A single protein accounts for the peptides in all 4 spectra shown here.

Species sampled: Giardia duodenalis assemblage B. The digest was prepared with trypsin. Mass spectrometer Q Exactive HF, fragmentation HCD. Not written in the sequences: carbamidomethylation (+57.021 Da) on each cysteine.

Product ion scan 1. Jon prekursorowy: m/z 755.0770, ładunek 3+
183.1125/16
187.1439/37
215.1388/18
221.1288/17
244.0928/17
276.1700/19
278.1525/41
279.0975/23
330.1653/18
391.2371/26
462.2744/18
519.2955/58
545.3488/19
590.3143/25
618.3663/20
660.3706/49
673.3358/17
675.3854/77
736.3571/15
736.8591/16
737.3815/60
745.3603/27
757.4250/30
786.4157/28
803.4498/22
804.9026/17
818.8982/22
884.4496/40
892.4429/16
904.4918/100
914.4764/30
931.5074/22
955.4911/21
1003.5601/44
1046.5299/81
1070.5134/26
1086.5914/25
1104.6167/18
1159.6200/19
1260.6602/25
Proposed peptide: GIFKVDPFVTLDQQGVGALMK (99%)
Fragment assignments: {"187.1439": "internal TL-CO", "215.1388": "internal TL", "244.0928": "internal DQ", "276.1700": "internal FK", "278.1525": "y2", "330.1653": "internal TLD", "391.2371": "y3", "462.2744": "y4", "519.2955": "y5", "545.3488": "b5", "618.3663": "y6", "660.3706": "b6", "675.3854": "y7", "757.4250": "b7", "786.4157": "y8-NH3", "803.4498": "y8", "904.4918": "b8", "914.4764": "y9-NH3", "931.5074": "y9", "1003.5601": "b9", "1046.5299": "y10", "1086.5914": "b10-H2O", "1104.6167": "b10", "1159.6200": "y11", "1260.6602": "y12"}

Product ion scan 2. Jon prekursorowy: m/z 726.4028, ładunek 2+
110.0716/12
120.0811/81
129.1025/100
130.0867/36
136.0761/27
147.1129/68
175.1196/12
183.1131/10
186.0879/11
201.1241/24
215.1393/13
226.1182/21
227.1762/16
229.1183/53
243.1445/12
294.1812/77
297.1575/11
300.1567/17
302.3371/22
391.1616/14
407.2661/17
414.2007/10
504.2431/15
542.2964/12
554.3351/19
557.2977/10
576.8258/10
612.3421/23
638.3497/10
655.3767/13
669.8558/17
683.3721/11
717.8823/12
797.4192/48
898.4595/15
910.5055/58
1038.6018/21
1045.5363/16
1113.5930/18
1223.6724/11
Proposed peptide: IDANKINEFLFK (90%)
Fragment assignments: {"120.0811": "immonium F", "129.1025": "y1-H2O", "130.0867": "y1-NH3", "147.1129": "y1", "186.0879": "internal AN", "201.1241": "a2", "229.1183": "b2", "243.1445": "internal NK", "294.1812": "y2", "300.1567": "b3", "391.1616": "internal NEF", "407.2661": "y3", "414.2007": "b4", "504.2431": "internal INEF", "542.2964": "b5", "554.3351": "y4", "576.8258": "y9++", "612.3421": "y10++", "638.3497": "b6-NH3", "655.3767": "b6", "669.8558": "y11++", "683.3721": "y5", "717.8823": "prec-NH3++", "797.4192": "y6", "898.4595": "b8", "910.5055": "y7", "1038.6018": "y8", "1045.5363": "b9", "1223.6724": "y10"}

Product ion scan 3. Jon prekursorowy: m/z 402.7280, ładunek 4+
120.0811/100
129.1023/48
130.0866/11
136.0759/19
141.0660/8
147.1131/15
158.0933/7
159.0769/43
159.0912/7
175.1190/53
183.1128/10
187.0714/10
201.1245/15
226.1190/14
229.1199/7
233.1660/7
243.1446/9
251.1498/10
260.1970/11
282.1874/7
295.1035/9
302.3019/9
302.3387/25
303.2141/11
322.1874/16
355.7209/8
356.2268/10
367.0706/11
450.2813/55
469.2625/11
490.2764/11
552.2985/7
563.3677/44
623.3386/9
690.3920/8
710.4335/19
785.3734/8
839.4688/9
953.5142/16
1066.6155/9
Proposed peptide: IDANKINEFLFKR (99%)
Fragment assignments: {"120.0811": "immonium F", "158.0933": "y1-NH3", "159.0769": "internal DA-CO", "175.1190": "y1", "187.0714": "internal DA", "201.1245": "a2", "229.1199": "b2", "243.1446": "internal NK", "282.1874": "y4++", "303.2141": "y2", "355.7209": "y5++", "356.2268": "internal NKI", "450.2813": "y3", "563.3677": "y4", "690.3920": "y11++", "710.4335": "y5", "839.4688": "y6", "953.5142": "y7", "1066.6155": "y8"}

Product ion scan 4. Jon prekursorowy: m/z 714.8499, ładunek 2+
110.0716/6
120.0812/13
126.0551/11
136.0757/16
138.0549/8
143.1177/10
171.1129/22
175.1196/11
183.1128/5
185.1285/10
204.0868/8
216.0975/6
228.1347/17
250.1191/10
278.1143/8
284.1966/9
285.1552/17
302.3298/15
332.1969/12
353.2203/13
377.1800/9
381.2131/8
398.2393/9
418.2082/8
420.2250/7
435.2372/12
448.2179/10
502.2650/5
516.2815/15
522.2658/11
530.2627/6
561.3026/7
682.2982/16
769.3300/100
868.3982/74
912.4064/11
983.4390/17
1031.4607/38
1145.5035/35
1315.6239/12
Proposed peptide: IGLNYVSCSPYR (99%)
Fragment assignments: {"136.0757": "immonium Y", "143.1177": "a2", "171.1129": "b2", "175.1196": "y1", "228.1347": "internal LN", "250.1191": "internal NY-CO", "278.1143": "internal NY", "284.1966": "b3", "285.1552": "internal GLN", "377.1800": "internal NYV", "381.2131": "b4-NH3", "398.2393": "b4", "418.2082": "y3-NH3", "435.2372": "y3", "448.2179": "internal GLNY", "522.2658": "y4", "561.3026": "b5", "682.2982": "y5", "769.3300": "y6", "868.3982": "y7", "1031.4607": "y8", "1145.5035": "y9"}

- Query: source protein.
  Pyruvate, phosphate dikinase (QR46_0698, A0A132NZX6).

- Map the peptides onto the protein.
  IDANKINEFLFK (379-390), IDANKINEFLFKR (379-391), GIFKVDPFVTLDQQGVGALMK (801-821), IGLNYVSCSPYR (854-865).

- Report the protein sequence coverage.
  Covered residues: 46/884 (5%).